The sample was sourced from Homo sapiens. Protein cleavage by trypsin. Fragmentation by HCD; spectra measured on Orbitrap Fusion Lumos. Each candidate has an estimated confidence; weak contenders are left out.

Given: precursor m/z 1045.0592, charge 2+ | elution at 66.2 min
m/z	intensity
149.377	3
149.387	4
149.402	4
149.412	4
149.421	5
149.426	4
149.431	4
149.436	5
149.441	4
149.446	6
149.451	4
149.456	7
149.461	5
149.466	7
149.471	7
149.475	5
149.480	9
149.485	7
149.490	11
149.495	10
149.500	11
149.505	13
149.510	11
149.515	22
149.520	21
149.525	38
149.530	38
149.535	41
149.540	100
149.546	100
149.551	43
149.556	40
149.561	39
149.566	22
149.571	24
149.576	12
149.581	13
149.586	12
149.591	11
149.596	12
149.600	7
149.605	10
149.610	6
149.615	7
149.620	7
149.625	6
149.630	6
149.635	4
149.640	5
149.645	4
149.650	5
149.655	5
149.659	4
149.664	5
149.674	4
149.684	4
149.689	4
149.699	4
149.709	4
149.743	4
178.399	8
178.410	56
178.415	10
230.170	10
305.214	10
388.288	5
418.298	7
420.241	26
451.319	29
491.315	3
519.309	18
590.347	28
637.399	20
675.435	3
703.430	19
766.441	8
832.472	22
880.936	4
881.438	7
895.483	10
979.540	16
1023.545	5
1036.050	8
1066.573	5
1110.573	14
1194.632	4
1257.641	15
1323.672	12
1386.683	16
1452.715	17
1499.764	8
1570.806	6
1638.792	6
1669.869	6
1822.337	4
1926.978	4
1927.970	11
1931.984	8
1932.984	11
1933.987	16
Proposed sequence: (tmtpro)-DVAIEFSQEEWK(tmtpro)
Match confidence: 99%
Calculated monoisotopic mass: 2088.1025 Da
Explained intensity: 25%
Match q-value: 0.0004
Neutral mass: 2088.104 Da
Labelled peaks: 305.214 [intact tag], 420.241 [b1], 451.319 [y1], 491.315 [a2], 519.309 [b2], 590.347 [b3], 637.399 [y2], 675.435 [a4], 703.430 [b4], 766.441 [y3], 832.472 [b5], 895.483 [y4], 979.540 [b6], 1023.545 [y5], 1036.050 [precursor-H2O++], 1066.573 [b7], 1110.573 [y6], 1194.632 [b8], 1257.641 [y7], 1323.672 [b9], 1386.683 [y8], 1452.715 [b10], 1499.764 [y9], 1570.806 [y10], 1638.792 [b11], 1669.869 [y11]